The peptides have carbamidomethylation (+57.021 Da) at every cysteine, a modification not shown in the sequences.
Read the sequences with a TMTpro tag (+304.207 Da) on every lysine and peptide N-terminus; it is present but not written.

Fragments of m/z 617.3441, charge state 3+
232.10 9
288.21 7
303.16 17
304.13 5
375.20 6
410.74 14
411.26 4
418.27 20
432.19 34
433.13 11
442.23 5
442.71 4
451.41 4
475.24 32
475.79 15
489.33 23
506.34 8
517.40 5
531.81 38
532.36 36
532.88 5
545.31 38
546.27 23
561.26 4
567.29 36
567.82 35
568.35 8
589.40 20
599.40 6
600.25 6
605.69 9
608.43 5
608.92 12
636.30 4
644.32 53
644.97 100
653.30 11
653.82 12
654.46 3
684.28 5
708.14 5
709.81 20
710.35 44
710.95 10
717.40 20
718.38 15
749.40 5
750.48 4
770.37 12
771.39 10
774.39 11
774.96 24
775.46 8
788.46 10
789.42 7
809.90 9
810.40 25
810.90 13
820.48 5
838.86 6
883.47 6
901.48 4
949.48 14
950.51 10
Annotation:
232.10,y2 +GR
303.16,y3 +A
432.19,y4 +E
545.31,y5 +L
717.40,y7 +TA
788.46,y8 +A
901.48,y9 +L
451.41,y9²⁺
636.30,b3 +TTE
749.40,b4 +L
820.48,b5 +A
410.74,b5²⁺
949.48,b6 +E
475.24,b6²⁺
531.81,b7²⁺ +L
567.29,b8²⁺ +A
653.82,b10²⁺ +TA
710.35,b11²⁺ +L
774.39,b12²⁺ +E
810.40,b13²⁺ +A
770.37,y8-H2O
883.47,y9-H2O
442.23,y9-H2O²⁺
489.33,b2-H2O
608.92,b9-H2O²⁺
644.32,b10-H2O²⁺
433.13,y4 iso1
950.51,b6 iso1
Top hit: TTELAELATALEAGR, probability 0.99
Mods: only the fixed ones; Calculated monoisotopic mass: 1849.0117 Da; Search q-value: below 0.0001; From protein: ATPase (KY5_1286, A0A291Q4A4); Location: 20-34; Species: Streptomyces formicae; Precursor neutral mass: 1849.010 Da

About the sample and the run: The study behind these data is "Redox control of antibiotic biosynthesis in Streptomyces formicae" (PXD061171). Species sampled: Streptomyces formicae. Sample conditions: material: whole-cell biomass; medium: SFM agar; time: 5 days growth. Proteolysis: trypsin. Instrument and fragmentation method: Orbitrap Eclipse, CID. The fragment scans are low resolution (about ±0.5 m/z).